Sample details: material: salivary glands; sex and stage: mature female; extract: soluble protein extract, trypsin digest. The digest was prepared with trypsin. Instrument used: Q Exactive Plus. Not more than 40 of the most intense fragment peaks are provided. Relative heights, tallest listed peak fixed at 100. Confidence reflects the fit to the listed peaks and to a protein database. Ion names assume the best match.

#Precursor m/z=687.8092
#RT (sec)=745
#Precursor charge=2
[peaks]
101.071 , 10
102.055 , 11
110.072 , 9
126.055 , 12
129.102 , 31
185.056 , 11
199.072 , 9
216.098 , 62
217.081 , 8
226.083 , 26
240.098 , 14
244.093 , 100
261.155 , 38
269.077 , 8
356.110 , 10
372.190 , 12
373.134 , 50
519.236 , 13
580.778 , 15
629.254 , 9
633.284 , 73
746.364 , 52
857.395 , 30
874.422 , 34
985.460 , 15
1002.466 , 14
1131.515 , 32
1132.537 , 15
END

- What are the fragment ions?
  y2	261.155
y4	519.236
y5	633.284
y6	746.364
y7	874.422
y8	1002.466
y9	1131.515
b2	244.093
b3	373.134
b5	629.254
y1-H2O	129.102
y3-H2O	372.190
y7-NH3	857.395
y8-NH3	985.460
b2-H2O	226.083
b3-NH3	356.110
a2	216.098
imm(Q)	101.071
imm(E)	102.055

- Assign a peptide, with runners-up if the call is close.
  * NEEQQINEENK, high